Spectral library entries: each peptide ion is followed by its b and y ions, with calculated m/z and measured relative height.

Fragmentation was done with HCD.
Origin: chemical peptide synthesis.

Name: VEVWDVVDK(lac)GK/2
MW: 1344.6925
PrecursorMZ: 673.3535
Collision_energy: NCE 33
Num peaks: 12
147.1128 30 y1
204.1343 5 y2
229.1183 100 b2
328.1867 9 b3
404.2504 12 y3
514.2660 5 b4
519.2773 12 y4
618.3457 16 y5
717.4141 10 y6
832.4411 50 y7
1018.5204 25 y8
1117.5887 15 y9

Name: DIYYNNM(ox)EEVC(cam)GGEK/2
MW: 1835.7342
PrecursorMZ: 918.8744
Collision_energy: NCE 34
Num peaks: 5
147.1128 19 y1
229.1183 100 b2
333.1768 21 y3
390.1983 61 y4
392.1816 47 b3

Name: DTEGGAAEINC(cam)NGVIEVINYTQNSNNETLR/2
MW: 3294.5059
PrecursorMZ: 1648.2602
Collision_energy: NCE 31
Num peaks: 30
175.1190 52 y1
288.2030 10 y2
389.2507 41 y3
403.1460 6 b4
460.1674 13 b5
518.2933 36 y4
531.2045 17 b6
602.2416 39 b7
632.3362 34 y5
731.2842 84 b8
746.3792 41 y6
833.4112 65 y7
844.3683 45 b9
947.4541 83 y8
958.4113 7 b10
1075.5127 47 y9
1118.4419 7 b11
1176.5603 76 y10
1226.5797 6 y21++
1289.5062 9 b13
1339.6237 35 y11
1388.5747 2 b14
1447.1909 2 y26++
1453.6666 100 y12
1475.7017 2 y27++
1501.6587 5 b15
1566.7507 65 y13
1665.8191 18 y14
1794.8617 17 y15
1907.9458 5 y16

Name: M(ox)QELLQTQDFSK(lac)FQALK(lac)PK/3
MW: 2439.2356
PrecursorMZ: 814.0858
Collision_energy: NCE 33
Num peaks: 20
147.1128 31 y1
244.1656 100 y2
276.1013 32 b2
405.1439 34 b3
444.2816 64 y3
518.2279 45 b4
557.3657 14 y4
628.4028 24 y5
631.3120 23 b5
756.4614 21 y6
759.3705 17 b6
860.4182 5 b7
903.5298 43 y7
988.4768 5 b8
1103.5038 9 b9
1103.6459 9 y8
1190.6780 16 y9
1250.5721 6 b10
1337.6042 7 b11
1452.7733 5 y11

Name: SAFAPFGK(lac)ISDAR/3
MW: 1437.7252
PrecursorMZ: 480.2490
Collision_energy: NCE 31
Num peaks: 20
159.0764 65 b2
175.1190 93 y1
181.0951 11 y3++
224.6112 2 y4++
246.1561 89 y2
361.1830 16 y3
377.1819 20 b4
381.2112 7 y6++
448.2150 87 y4
474.2347 8 b5
483.2562 4 y8++
531.7825 50 y9++
561.2991 100 y5
567.3011 3 y10++
597.2955 1 b11++
621.3031 2 b6
761.4152 16 y6
818.4366 24 y7
878.4407 5 b8
965.5051 15 y8

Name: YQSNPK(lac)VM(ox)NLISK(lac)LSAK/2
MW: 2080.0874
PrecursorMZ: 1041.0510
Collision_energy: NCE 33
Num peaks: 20
147.1128 29 y1
218.1499 19 y2
292.1292 98 b2
305.1819 53 y3
379.1612 23 b3
418.2660 39 y4
493.2041 11 b4
590.2569 13 b5
618.3821 23 y5
705.4141 90 y6
790.3730 9 b6
794.9526 100 y13++
818.4982 46 y7
889.4414 11 b7
931.5823 20 y8
1045.6252 50 y9
1192.6606 73 y10
1291.7290 51 y11
1491.8451 20 y12
1588.8978 62 y13

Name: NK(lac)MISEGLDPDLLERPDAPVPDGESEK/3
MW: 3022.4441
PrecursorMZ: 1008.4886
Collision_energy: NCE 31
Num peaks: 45
147.1128 3 y1
276.1554 1 y2
315.1663 100 b2
363.1874 5 y3
446.2068 56 b3
473.2391 2 b8++
492.2300 1 y4
549.2515 11 y5
559.2908 15 b4
572.2618 1 y11++
579.2790 1 b10++
646.3229 2 b5
664.2784 1 y6
693.3345 1 b12++
698.8388 1 y13++
761.3312 16 y7
763.3601 2 y14++
775.3655 2 b6
819.9021 2 y15++
832.3869 2 b7
860.3996 1 y8
876.4442 8 y16++
892.4484 1 b15++
933.9576 1 y17++
945.4710 2 b8
957.4524 4 y9
982.4840 50 y18++
998.4882 1 b17++
1028.4895 13 y10
1039.9974 10 y19++
1060.4979 1 b9
1096.5396 3 y20++
1125.0503 22 y21++
1143.5165 1 y11
1189.5715 11 y22++
1233.0875 33 y23++
1240.5692 3 y12
1289.6296 14 y24++
1355.1498 15 y25++
1385.6617 1 b12
1396.6703 1 y13
1525.7129 1 y14
1638.7970 1 y15
1751.8810 1 y16
1963.9607 2 y18